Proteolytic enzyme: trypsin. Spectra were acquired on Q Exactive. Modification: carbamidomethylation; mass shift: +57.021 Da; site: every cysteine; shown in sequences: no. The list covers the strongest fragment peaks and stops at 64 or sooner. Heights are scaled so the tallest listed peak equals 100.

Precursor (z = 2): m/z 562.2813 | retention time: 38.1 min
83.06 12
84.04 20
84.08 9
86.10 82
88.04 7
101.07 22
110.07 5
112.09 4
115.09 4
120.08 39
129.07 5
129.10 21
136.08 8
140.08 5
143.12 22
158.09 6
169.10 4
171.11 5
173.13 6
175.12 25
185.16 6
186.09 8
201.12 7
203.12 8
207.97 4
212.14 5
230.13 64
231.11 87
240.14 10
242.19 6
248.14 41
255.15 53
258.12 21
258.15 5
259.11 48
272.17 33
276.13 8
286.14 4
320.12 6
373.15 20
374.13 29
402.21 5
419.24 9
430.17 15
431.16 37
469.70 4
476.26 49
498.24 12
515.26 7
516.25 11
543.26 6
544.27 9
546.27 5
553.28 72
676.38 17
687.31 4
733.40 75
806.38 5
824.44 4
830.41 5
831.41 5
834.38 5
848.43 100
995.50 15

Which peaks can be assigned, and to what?
y1 175.12
y2 272.17
y3 419.24
y4 476.26
y6 676.38
y7 733.40
y8 848.43
y9 995.50
b2 276.13
y1-NH3 158.09
y2-NH3 255.15
y3-NH3 402.21
y5-NH3 546.27
y8-H2O 830.41
b2-H2O 258.12
b2-NH3 259.11
b3-H2O 373.15
b3-NH3 374.13
b4-H2O 430.17
b4-NH3 431.16
b5-H2O 543.26
b7-H2O 687.31
b8-H2O 834.38
a1 101.07
a2 248.14
precursor-H2O++ 553.28
GI-CO internal 143.12
GI internal 171.11
IS-CO internal 173.13
IS internal 201.12
GIS-H2O internal 240.14
GIS internal 258.15
DGI internal 286.14
FDG internal 320.12
Imm-Q-NH3 84.04
Imm-L/I 86.10
Imm-D 88.04
Imm-R-NH3 112.09
Imm-F 120.08
y8-H2O isotope 831.41

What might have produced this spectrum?
QFDGISGFPR
Match probability: 0.99